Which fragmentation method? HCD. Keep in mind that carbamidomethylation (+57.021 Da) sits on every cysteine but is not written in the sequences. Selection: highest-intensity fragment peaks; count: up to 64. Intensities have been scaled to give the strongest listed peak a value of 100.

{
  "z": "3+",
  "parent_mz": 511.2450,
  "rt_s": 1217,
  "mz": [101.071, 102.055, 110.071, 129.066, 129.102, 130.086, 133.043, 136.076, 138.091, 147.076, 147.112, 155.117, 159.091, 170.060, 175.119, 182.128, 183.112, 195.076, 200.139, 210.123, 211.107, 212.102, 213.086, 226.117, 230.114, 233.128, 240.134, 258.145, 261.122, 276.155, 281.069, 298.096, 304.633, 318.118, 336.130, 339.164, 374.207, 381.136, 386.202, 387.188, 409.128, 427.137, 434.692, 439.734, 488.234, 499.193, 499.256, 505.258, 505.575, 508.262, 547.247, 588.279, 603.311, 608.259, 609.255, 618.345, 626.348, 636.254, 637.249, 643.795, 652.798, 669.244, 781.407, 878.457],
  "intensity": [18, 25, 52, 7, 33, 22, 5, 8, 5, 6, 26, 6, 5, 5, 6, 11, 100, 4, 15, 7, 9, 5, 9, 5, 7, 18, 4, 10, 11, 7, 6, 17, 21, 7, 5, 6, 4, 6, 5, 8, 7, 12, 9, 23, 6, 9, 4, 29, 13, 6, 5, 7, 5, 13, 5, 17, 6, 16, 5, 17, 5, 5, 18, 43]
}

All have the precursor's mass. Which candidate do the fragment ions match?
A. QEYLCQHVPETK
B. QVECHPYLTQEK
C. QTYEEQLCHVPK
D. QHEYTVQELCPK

B. Tally of matched b and y ions: 1 for A, 10 for B, 2 for C and 1 for D.

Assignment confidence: 99%
Peak identities: immonium H at 110.07; y7 at 878.46; y1-H2O at 129.10; y4 at 505.26; y1 at 147.11; immonium E at 102.06; y7^2 at 439.73; y1-NH3 at 130.09; a1 at 101.07; y6 at 781.41; internal PY-CO at 233.13; internal CH at 298.10; y5 at 618.35; y10-H2O^2 at 643.80; b5-H2O at 636.25; a2 at 200.14; internal ECH at 427.14; internal PY at 261.12; y2-H2O at 258.15; b4-H2O at 499.19; b2-NH3 at 211.11; immonium Y at 136.08; y3-NH3 at 387.19; internal TQ at 230.11; b2-H2O at 210.12; y9^2 at 588.28; internal ECH-H2O at 409.13; y2 at 276.16; y4-NH3 at 488.23; b3-H2O at 339.16; y8^2 at 508.26; y10^2 at 652.80; y3-H2O at 386.20; internal TQ-H2O at 212.10; immonium C(cam) at 133.04; internal PYLTQ at 603.31; y8-H2O^2 at 499.26; internal PYL at 374.21